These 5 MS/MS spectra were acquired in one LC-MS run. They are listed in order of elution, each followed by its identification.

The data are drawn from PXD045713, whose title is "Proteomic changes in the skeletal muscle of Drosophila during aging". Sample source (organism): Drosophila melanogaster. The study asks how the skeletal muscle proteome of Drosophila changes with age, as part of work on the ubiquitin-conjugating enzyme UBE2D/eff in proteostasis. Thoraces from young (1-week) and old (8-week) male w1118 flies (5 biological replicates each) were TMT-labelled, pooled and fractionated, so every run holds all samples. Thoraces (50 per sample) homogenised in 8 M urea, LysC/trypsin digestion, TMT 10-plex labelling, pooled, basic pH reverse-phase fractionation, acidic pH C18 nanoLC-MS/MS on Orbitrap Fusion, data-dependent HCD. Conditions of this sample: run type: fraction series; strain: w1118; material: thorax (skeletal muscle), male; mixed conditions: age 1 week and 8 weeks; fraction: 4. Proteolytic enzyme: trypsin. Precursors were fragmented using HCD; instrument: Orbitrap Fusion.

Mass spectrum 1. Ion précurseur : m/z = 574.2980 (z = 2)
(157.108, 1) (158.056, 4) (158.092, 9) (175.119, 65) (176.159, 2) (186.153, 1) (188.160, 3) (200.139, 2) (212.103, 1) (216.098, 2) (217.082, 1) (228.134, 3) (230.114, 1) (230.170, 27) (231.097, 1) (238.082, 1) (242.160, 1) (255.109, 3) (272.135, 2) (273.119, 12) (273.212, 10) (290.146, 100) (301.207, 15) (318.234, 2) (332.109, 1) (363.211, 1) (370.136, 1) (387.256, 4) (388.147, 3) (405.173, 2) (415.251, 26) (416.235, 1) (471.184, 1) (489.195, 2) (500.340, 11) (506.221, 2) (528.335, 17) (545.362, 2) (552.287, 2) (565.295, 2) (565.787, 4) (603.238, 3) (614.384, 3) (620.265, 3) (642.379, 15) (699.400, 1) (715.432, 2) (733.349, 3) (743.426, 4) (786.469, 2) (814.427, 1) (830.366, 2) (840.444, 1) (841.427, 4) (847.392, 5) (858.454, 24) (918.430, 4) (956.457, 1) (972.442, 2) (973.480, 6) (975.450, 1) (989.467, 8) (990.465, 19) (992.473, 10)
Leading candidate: [TMT6plex]-ANLNTDDR
Estimated confidence: high, 99%
Mods: a TMT 6/10/11-plex tag on the N-terminus
Mass error: -1.5 ppm
Bonds covered: 7 of 7
Source protein: Protein-L-isoaspartate(D-aspartate) O-methyltransferase (Pcmt, Q27869)
Identified fragments:
(157.108, 1) [y1-H2O] (158.056, 4) [?] (158.092, 9) [y1-NH3] (175.119, 65) [y1] (176.159, 2) [?] (186.153, 1) [?] (188.160, 3) [?] (200.139, 2) [int. NL-CO] (212.103, 1) [?] (216.098, 2) [int. NT] (217.082, 1) [int. TD] (228.134, 3) [int. NL] (230.114, 1) [?] (230.170, 27) [whole tag] (231.097, 1) [?] (238.082, 1) [?] (242.160, 1) [?] (255.109, 3) [?] (272.135, 2) [y2-H2O] (273.119, 12) [y2-NH3] (273.212, 10) [a1] (290.146, 100) [y2] (301.207, 15) [b1] (318.234, 2) [?] (332.109, 1) [int. TDD] (363.211, 1) [?] (370.136, 1) [?] (387.256, 4) [a2] (388.147, 3) [y3-NH3] (405.173, 2) [y3] (415.251, 26) [b2] (416.235, 1) [?] (471.184, 1) [?] (489.195, 2) [y4-NH3] (500.340, 11) [a3] (506.221, 2) [y4] (528.335, 17) [b3] (545.362, 2) [?] (552.287, 2) [?] (565.295, 2) [prec-H2O++] (565.787, 4) [prec-NH3++] (603.238, 3) [y5-NH3] (614.384, 3) [a4] (620.265, 3) [y5] (642.379, 15) [b4] (699.400, 1) [?] (715.432, 2) [a5] (733.349, 3) [y6] (743.426, 4) [b5] (786.469, 2) [?] (814.427, 1) [?] (830.366, 2) [y7-NH3] (840.444, 1) [b6-H2O] (841.427, 4) [b6-NH3] (847.392, 5) [y7] (858.454, 24) [b6] (918.430, 4) [?] (956.457, 1) [b7-NH3] (972.442, 2) [?] (973.480, 6) [b7] (975.450, 1) [?] (989.467, 8) [?] (990.465, 19) [?] (992.473, 10) [?]

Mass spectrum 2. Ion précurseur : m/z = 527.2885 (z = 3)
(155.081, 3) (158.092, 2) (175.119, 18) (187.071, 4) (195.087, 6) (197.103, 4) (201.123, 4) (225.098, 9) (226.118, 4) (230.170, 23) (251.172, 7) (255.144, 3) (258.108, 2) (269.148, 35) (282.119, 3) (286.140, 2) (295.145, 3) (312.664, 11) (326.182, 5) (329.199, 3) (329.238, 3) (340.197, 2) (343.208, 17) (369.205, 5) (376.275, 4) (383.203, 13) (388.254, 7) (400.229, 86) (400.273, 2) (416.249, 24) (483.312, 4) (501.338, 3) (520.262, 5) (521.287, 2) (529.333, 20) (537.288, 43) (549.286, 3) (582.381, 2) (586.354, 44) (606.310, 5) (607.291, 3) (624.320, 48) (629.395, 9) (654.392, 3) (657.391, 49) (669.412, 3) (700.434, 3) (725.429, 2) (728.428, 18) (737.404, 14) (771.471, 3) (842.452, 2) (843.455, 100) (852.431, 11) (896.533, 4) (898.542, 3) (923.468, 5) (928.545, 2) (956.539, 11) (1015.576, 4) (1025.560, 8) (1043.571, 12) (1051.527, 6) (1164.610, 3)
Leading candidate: [TMT6plex]-WLGAADLSHGPAR
Estimated confidence: high, 99%
Mods: a TMT 6/10/11-plex tag on the N-terminus
Mass error: -2.1 ppm
Bonds covered: 11 of 12
Source protein: Protein MEMO1 (dMEMO, Q9VG04)
Identified fragments:
(155.081, 3) [int. GP] (158.092, 2) [y1-NH3] (175.119, 18) [y1] (187.071, 4) [int. AD] (195.087, 6) [int. HG] (197.103, 4) [int. SH-CO] (201.123, 4) [int. LS] (225.098, 9) [int. SH] (226.118, 4) [int. GPA] (230.170, 23) [whole tag] (251.172, 7) [?] (255.144, 3) [?] (258.108, 2) [int. AAD] (269.148, 35) [y5++] (282.119, 3) [int. SHG] (286.140, 2) [?] (295.145, 3) [?] (312.664, 11) [y6++] (326.182, 5) [y3-NH3] (329.199, 3) [?] (329.238, 3) [?] (340.197, 2) [?] (343.208, 17) [y3] (369.205, 5) [y7++] (376.275, 4) [?] (383.203, 13) [y4-NH3] (388.254, 7) [a1] (400.229, 86) [y4] (400.273, 2) [?] (416.249, 24) [b1] (483.312, 4) [?] (501.338, 3) [a2] (520.262, 5) [y5-NH3] (521.287, 2) [prec-H2O+++] (529.333, 20) [b2] (537.288, 43) [y5] (549.286, 3) [?] (582.381, 2) [?] (586.354, 44) [b3] (606.310, 5) [y6-H2O] (607.291, 3) [y6-NH3] (624.320, 48) [y6] (629.395, 9) [a4] (654.392, 3) [?] (657.391, 49) [b4] (669.412, 3) [?] (700.434, 3) [a5] (725.429, 2) [?] (728.428, 18) [b5] (737.404, 14) [y7] (771.471, 3) [?] (842.452, 2) [?] (843.455, 100) [b6] (852.431, 11) [y8] (896.533, 4) [?] (898.542, 3) [?] (923.468, 5) [y9] (928.545, 2) [a7] (956.539, 11) [b7] (1015.576, 4) [a8] (1025.560, 8) [b8-H2O] (1043.571, 12) [b8] (1051.527, 6) [y11] (1164.610, 3) [y12]

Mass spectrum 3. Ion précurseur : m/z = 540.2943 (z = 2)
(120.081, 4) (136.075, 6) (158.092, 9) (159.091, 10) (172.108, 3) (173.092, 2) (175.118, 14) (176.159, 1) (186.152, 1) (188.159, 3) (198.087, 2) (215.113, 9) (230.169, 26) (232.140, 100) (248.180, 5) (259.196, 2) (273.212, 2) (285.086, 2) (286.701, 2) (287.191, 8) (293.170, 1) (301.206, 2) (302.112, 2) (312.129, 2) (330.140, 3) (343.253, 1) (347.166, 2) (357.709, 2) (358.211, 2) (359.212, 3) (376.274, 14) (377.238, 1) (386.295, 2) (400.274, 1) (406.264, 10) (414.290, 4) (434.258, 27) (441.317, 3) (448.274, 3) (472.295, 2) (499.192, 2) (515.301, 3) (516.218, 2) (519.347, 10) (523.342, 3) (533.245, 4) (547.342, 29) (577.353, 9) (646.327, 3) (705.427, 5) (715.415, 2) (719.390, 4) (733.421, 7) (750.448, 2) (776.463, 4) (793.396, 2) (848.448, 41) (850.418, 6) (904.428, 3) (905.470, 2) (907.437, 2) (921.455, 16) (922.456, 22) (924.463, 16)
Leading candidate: [TMT6plex]-GFIWDGR
Estimated confidence: high, 99%
Mods: a TMT 6/10/11-plex tag on the N-terminus
Mass error: -2.1 ppm
Bonds covered: 6 of 6
Identified fragments:
(120.081, 4) [imm(F)] (136.075, 6) [?] (158.092, 9) [y1-NH3] (159.091, 10) [imm(W)] (172.108, 3) [?] (173.092, 2) [?] (175.118, 14) [y1] (176.159, 1) [?] (186.152, 1) [?] (188.159, 3) [?] (198.087, 2) [?] (215.113, 9) [y2-NH3] (230.169, 26) [whole tag] (232.140, 100) [y2] (248.180, 5) [?] (259.196, 2) [a1] (273.212, 2) [?] (285.086, 2) [?] (286.701, 2) [?] (287.191, 8) [b1] (293.170, 1) [?] (301.206, 2) [?] (302.112, 2) [int. WD] (312.129, 2) [?] (330.140, 3) [y3-NH3] (343.253, 1) [?] (347.166, 2) [y3] (357.709, 2) [?] (358.211, 2) [?] (359.212, 3) [?] (376.274, 14) [?] (377.238, 1) [?] (386.295, 2) [?] (400.274, 1) [?] (406.264, 10) [a2] (414.290, 4) [?] (434.258, 27) [b2] (441.317, 3) [?] (448.274, 3) [?] (472.295, 2) [?] (499.192, 2) [?] (515.301, 3) [?] (516.218, 2) [y4-NH3] (519.347, 10) [a3] (523.342, 3) [?] (533.245, 4) [y4] (547.342, 29) [b3] (577.353, 9) [?] (646.327, 3) [y5] (705.427, 5) [a4] (715.415, 2) [b4-H2O] (719.390, 4) [?] (733.421, 7) [b4] (750.448, 2) [?] (776.463, 4) [?] (793.396, 2) [y6] (848.448, 41) [b5] (850.418, 6) [?] (904.428, 3) [?] (905.470, 2) [b6] (907.437, 2) [?] (921.455, 16) [?] (922.456, 22) [?] (924.463, 16) [?]

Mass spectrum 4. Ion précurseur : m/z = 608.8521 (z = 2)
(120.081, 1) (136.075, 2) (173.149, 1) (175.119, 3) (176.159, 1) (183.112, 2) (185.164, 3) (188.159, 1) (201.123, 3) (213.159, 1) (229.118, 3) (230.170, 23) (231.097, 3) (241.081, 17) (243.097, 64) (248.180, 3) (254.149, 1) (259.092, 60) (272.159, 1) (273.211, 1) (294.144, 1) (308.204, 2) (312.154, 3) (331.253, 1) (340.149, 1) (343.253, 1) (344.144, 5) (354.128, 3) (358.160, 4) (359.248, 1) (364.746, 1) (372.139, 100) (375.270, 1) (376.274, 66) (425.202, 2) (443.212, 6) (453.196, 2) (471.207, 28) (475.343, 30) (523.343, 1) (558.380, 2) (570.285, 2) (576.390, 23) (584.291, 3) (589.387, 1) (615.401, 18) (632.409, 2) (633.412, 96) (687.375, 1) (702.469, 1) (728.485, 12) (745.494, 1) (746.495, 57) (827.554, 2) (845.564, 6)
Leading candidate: [Acetyl]-AEEVIGTVK[TMT6plex]
Estimated confidence: high, 99%
Mods: acetylation on the N-terminus and a TMT 6/10/11-plex tag on K9
Mass error: -1.4 ppm
Bonds covered: 7 of 8
Source protein: Signal peptide peptidase (spp, A7KX19)
Identified fragments:
(120.081, 1) [?] (136.075, 2) [?] (173.149, 1) [?] (175.119, 3) [?] (176.159, 1) [?] (183.112, 2) [int. TV-H2O] (185.164, 3) [int. VI-CO] (188.159, 1) [?] (201.123, 3) [int. TV] (213.159, 1) [int. VI] (229.118, 3) [int. EV] (230.170, 23) [whole tag] (231.097, 3) [int. EE-CO] (241.081, 17) [int. EE-H2O] (243.097, 64) [b2] (248.180, 3) [?] (254.149, 1) [int. IGT-H2O] (259.092, 60) [int. EE] (272.159, 1) [int. IGT] (273.211, 1) [?] (294.144, 1) [?] (308.204, 2) [y4-H2O++] (312.154, 3) [?] (331.253, 1) [?] (340.149, 1) [int. EEV-H2O] (343.253, 1) [?] (344.144, 5) [a3] (354.128, 3) [b3-H2O] (358.160, 4) [int. EEV] (359.248, 1) [y1-NH3] (364.746, 1) [y5-H2O++] (372.139, 100) [b3] (375.270, 1) [?] (376.274, 66) [y1] (425.202, 2) [?] (443.212, 6) [a4] (453.196, 2) [b4-H2O] (471.207, 28) [b4] (475.343, 30) [y2] (523.343, 1) [?] (558.380, 2) [y3-H2O] (570.285, 2) [?] (576.390, 23) [y3] (584.291, 3) [b5] (589.387, 1) [?] (615.401, 18) [y4-H2O] (632.409, 2) [?] (633.412, 96) [y4] (687.375, 1) [?] (702.469, 1) [?] (728.485, 12) [y5-H2O] (745.494, 1) [?] (746.495, 57) [y5] (827.554, 2) [y6-H2O] (845.564, 6) [y6]

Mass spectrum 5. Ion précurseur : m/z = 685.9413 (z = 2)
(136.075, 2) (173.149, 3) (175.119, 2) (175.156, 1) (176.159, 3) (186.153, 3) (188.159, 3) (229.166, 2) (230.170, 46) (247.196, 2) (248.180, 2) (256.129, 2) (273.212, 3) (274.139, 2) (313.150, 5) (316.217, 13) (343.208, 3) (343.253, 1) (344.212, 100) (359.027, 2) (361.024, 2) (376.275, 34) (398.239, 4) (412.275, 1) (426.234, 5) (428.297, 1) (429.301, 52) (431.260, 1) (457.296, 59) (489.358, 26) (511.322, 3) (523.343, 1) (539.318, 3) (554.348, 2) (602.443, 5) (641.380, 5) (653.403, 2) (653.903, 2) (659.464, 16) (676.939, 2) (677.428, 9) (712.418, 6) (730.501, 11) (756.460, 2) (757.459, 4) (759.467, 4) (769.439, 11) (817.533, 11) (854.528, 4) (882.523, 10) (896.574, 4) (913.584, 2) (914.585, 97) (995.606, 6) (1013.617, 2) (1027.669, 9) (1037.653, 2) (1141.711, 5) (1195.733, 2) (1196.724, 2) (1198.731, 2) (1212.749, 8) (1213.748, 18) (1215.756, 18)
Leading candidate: [TMT6plex]-NIPSAGILK[TMT6plex]
Estimated confidence: high, 99%
Mods: a TMT 6/10/11-plex tag on the N-terminus and a TMT 6/10/11-plex tag on K9
Mass error: -1.3 ppm
Bonds covered: 8 of 8
Source protein: Phosphatidate cytidylyltransferase, mitochondrial (CG33331, Q8INF2)
Identified fragments:
(136.075, 2) [?] (173.149, 3) [?] (175.119, 2) [?] (175.156, 1) [?] (176.159, 3) [?] (186.153, 3) [?] (188.159, 3) [?] (229.166, 2) [?] (230.170, 46) [whole tag] (247.196, 2) [?] (248.180, 2) [?] (256.129, 2) [int. PSA] (273.212, 3) [?] (274.139, 2) [?] (313.150, 5) [int. PSAG] (316.217, 13) [a1] (343.208, 3) [?] (343.253, 1) [?] (344.212, 100) [b1] (359.027, 2) [?] (361.024, 2) [?] (376.275, 34) [y1] (398.239, 4) [?] (412.275, 1) [?] (426.234, 5) [int. PSAGI] (428.297, 1) [?] (429.301, 52) [a2] (431.260, 1) [?] (457.296, 59) [b2] (489.358, 26) [y2] (511.322, 3) [?] (523.343, 1) [?] (539.318, 3) [int. PSAGIL] (554.348, 2) [b3] (602.443, 5) [y3] (641.380, 5) [b4] (653.403, 2) [?] (653.903, 2) [?] (659.464, 16) [y4] (676.939, 2) [prec-H2O++] (677.428, 9) [prec-NH3++] (712.418, 6) [b5] (730.501, 11) [y5] (756.460, 2) [?] (757.459, 4) [?] (759.467, 4) [?] (769.439, 11) [b6] (817.533, 11) [y6] (854.528, 4) [a7] (882.523, 10) [b7] (896.574, 4) [y7-H2O] (913.584, 2) [?] (914.585, 97) [y7] (995.606, 6) [b8] (1013.617, 2) [?] (1027.669, 9) [y8] (1037.653, 2) [?] (1141.711, 5) [?] (1195.733, 2) [?] (1196.724, 2) [?] (1198.731, 2) [?] (1212.749, 8) [?] (1213.748, 18) [?] (1215.756, 18) [?]